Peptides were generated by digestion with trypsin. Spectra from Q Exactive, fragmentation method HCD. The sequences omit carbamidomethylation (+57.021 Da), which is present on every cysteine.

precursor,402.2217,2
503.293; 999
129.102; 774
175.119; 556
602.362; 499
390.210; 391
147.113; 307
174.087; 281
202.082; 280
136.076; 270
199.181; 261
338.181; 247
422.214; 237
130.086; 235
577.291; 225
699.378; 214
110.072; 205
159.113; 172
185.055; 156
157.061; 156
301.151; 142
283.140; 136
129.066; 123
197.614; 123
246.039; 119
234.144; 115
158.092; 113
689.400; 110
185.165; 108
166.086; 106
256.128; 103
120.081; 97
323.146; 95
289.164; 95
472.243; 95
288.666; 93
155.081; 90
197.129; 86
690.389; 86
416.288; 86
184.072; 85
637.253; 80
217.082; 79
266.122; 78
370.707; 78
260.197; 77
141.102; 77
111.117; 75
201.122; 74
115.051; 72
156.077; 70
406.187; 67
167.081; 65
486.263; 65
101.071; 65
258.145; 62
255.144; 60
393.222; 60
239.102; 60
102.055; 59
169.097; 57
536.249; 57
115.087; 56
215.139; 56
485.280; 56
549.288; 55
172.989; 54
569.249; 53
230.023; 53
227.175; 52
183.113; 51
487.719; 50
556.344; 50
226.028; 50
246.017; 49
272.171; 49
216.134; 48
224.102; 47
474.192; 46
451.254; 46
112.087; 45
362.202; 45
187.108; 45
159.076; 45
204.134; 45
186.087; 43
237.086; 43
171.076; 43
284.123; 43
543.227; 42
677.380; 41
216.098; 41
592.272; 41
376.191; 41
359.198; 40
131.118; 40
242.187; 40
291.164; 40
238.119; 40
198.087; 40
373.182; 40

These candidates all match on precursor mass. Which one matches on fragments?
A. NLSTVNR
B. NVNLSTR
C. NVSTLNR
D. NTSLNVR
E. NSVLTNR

Answer: E
Per candidate, the matched b and y ions number 3 for A, 2 for B, 5 for C, 3 for D and 8 for E.

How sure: 99%
Interpreted peaks: 112.087 is imm(R-NH3); 158.092 is y1-NH3; 174.087 is a2; 175.119 is y1; 184.072 is b2-H2O; 185.055 is b2-NH3; 202.082 is b2; 283.140 is b3-H2O; 284.123 is b3-NH3; 289.164 is y2; 301.151 is b3; 373.182 is y3-NH3; 390.210 is y3; 485.280 is y4-H2O; 486.263 is y4-NH3; 503.293 is y4; 602.362 is y5; 689.400 is y6